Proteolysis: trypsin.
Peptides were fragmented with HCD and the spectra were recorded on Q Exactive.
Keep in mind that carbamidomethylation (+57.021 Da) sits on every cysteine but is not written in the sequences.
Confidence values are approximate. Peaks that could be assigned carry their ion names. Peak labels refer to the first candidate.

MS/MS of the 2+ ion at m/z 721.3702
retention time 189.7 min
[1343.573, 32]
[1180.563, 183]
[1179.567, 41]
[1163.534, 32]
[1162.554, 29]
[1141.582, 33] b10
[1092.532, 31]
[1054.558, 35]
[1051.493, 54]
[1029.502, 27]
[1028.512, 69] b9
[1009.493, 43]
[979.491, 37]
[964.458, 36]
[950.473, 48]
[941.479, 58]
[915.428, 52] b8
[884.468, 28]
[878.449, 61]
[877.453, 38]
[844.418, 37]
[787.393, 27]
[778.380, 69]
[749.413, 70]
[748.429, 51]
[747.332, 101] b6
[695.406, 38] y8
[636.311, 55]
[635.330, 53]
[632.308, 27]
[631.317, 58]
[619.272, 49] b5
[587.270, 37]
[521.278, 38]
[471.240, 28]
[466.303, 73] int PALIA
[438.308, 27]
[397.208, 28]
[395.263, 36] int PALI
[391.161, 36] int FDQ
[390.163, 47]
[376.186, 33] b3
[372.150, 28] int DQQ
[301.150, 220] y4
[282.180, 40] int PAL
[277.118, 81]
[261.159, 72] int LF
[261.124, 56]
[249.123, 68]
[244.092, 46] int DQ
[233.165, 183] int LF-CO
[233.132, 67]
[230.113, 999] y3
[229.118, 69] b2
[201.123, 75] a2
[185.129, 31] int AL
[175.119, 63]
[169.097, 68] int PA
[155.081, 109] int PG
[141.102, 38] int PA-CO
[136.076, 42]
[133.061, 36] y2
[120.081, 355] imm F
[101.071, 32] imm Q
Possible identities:
1. DLFDQQPALIAPGG, probability 0.99
Mods: none | Monoisotopic mass: 1440.7249 Da | Explained intensity: 61% | Termini: one end was not made by the enzyme